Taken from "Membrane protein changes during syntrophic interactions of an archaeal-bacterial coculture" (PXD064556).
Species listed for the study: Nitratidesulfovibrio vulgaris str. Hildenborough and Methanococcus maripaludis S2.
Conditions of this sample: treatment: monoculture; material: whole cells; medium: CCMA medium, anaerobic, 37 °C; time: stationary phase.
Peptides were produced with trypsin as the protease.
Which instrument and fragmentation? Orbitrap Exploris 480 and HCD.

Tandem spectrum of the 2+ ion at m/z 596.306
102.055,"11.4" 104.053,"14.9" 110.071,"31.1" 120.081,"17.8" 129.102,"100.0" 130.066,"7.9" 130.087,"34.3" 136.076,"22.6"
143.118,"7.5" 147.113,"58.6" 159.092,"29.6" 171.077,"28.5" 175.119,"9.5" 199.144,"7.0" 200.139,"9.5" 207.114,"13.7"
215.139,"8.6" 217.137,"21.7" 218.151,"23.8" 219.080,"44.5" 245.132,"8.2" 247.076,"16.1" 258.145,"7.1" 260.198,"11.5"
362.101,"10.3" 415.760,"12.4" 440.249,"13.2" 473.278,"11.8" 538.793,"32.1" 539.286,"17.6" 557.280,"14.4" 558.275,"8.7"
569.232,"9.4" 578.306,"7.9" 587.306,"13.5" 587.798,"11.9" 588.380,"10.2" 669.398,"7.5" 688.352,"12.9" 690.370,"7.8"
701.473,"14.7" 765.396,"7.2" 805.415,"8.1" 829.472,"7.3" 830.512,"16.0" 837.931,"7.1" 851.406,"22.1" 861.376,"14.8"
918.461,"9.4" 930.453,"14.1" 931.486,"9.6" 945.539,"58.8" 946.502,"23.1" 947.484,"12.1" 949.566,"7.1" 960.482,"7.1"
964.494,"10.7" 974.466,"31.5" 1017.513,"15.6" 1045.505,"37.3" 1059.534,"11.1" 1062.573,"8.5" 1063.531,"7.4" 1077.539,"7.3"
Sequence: DMDELRTLAK (prob. 35%); alternatively DMDEIRTIAK (prob. 30%); alternatively DMDEIRTLAK (prob. 30%)
Measured neutral mass: 1190.597 Da
Fragment ions under the best match:
- Imm-E, 102.055
- Imm-M, 104.053
- y_1-H2O, 129.102
- y_1-NH3, 130.087
- y_1, 147.113
- y_2-H2O, 200.139
- int TL, 215.139
- y_2, 218.151
- a_2, 219.080
- b_2, 247.076
- b_3, 362.101
- y_7++, 415.760
- y_8++, 473.278
- y_9++, 538.793
- parent-H2O++, 587.306
- parent-NH3++, 587.798
- y_5, 588.380
- y_6, 701.473
- y_7, 830.512
- b_7, 861.376
- y_8, 945.539
- b_8, 974.466
- a_9, 1017.513
- b_9, 1045.505